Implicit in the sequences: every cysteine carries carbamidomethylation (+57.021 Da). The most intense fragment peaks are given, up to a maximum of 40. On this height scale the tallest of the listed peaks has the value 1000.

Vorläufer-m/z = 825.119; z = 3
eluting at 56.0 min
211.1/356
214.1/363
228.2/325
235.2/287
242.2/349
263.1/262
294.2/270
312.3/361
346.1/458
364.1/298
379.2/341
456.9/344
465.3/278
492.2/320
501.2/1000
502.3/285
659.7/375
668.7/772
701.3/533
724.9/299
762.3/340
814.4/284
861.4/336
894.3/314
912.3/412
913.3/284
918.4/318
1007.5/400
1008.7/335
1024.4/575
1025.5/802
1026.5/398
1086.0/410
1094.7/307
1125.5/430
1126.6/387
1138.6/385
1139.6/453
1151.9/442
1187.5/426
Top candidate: LQHIFGDTIIPLTYVNSTAEIK (0.99)
Modifications: none | Chemical formula: C114H181N27O34 | Calculated monoisotopic mass: 2472.3264 Da | Cleavages seen: 11 of 21 | Taxon: Bacillus subtilis | Measured neutral mass: 2472.335 Da | Residues the ladder does not order: L1-Q2, G6-T8, P11-L12, N16-K22
Peak annotations:
211.1/356 "?"
214.1/363 "a2"
228.2/325 "?"
235.2/287 "?"
242.2/349 "b2"
263.1/262 "?"
294.2/270 "?"
312.3/361 "?"
346.1/458 "?"
364.1/298 "?"
379.2/341 "b3"
456.9/344 "b8++"
465.3/278 "?"
492.2/320 "b4"
501.2/1000 "?"
502.3/285 "?"
659.7/375 "?"
668.7/772 "y12++"
701.3/533 "?"
724.9/299 "y13++"
762.3/340 "y7"
814.4/284 "?"
861.4/336 "y8"
894.3/314 "?"
912.3/412 "b8"
913.3/284 "b8 isotope"
918.4/318 "y17++"
1007.5/400 "?"
1008.7/335 "?"
1024.4/575 "y9"
1025.5/802 "b9"
1026.5/398 "b9 isotope"
1086.0/410 "?"
1094.7/307 "?"
1125.5/430 "y10"
1126.6/387 "y10 isotope"
1138.6/385 "b10"
1139.6/453 "?"
1151.9/442 "?"
1187.5/426 "?"

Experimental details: Sampled organism(s): Bacillus subtilis subsp. subtilis NCIB 3610 = ATCC 6051 = DSM 10. The proteins underwent trypsin digestion. Fragmentation mode: HCD. Expect fragment mass errors of up to 0.5 m/z.